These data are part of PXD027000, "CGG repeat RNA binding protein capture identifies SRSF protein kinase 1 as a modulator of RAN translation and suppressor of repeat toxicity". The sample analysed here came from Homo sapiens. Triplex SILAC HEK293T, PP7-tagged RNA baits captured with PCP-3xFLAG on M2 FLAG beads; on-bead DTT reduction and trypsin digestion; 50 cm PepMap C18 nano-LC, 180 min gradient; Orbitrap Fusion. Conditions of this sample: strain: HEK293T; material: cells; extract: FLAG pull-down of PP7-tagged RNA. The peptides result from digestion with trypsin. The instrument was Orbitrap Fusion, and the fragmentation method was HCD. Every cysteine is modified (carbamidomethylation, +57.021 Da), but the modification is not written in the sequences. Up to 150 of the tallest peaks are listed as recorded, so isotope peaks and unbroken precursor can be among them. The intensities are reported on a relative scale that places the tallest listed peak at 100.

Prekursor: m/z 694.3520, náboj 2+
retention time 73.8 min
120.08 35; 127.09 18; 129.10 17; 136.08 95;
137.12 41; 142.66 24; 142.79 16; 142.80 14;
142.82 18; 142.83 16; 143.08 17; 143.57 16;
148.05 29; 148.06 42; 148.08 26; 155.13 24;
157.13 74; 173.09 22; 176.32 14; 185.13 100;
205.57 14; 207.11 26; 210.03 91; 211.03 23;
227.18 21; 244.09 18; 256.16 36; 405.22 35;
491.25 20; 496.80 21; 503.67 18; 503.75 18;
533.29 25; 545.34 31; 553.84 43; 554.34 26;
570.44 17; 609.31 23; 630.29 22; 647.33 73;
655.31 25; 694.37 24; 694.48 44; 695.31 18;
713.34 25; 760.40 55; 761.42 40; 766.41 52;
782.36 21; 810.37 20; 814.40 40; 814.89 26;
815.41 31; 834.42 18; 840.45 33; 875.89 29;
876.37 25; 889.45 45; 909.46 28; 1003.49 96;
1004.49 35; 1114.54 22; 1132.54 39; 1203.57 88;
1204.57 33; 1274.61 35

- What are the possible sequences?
  IAAENELNQSYK[+8.0142]
Probability: 0.99

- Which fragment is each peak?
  [(136.08, "imm(Y)"), (137.12, "y1-H2O+"), (143.08, "internal AA"), (155.13, "y1+"), (157.13, "a2+"), (185.13, "b2+"), (244.09, "internal EN"), (256.16, "b3+"), (405.22, "y3+"), (533.29, "y4+"), (630.29, "y5-NH3+"), (647.33, "y5+"), (760.40, "y6+"), (889.45, "y7+"), (1003.49, "y8+"), (1004.49, "y8+ isotope"), (1114.54, "y9-H2O+"), (1132.54, "y9+"), (1203.57, "y10+"), (1204.57, "y10+ isotope"), (1274.61, "y11+")]